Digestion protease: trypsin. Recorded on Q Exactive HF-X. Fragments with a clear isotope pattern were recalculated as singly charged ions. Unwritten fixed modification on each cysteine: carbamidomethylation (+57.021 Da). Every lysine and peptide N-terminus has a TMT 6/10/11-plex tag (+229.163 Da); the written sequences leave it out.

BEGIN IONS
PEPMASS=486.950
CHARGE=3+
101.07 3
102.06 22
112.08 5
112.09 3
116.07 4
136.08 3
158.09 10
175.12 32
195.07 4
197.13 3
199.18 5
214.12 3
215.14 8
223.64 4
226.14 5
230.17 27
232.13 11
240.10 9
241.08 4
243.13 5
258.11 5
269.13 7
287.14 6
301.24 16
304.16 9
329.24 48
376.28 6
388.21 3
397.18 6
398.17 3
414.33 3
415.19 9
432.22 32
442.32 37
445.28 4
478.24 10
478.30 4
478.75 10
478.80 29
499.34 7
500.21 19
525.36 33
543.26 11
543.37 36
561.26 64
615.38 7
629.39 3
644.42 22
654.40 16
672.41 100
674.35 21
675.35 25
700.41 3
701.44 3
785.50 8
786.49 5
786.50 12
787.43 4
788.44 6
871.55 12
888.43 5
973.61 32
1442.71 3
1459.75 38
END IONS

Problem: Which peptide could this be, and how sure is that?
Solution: VLTELLEQER (0.99)

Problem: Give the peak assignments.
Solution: 175.12 (y1), 304.16 (y2), 432.22 (y3), 561.26 (y4), 674.35 (y5), 787.43 (y6), 329.24 (b1), 442.32 (b2), 543.37 (b3), 672.41 (b4), 785.50 (b5), 158.09 (y1-NH3), 287.14 (y2-NH3), 415.19 (y3-NH3), 543.26 (y4-H2O), 525.36 (b3-H2O), 654.40 (b4-H2O), 301.24 (a1), 414.33 (a2), 644.42 (a4), 197.13 (internal LT-H2O), 215.14 (internal LT), 240.10 (internal EQ-H2O), 243.13 (internal EL), 258.11 (internal EQ), 101.07 (immonium Q), 102.06 (immonium E), 112.09 (immonium R-NH3), 230.17 (whole tag)

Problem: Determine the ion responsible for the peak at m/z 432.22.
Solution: Identity of m/z 432.22: y3 - the last 3 residues (QER), charge 1+.

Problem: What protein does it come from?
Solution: Treacle protein (TCOF1, Q13428), residues 1318 to 1327.

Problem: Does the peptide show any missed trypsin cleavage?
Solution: None.

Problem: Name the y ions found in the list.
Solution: y1, y2, y3, y4, y5 and y6.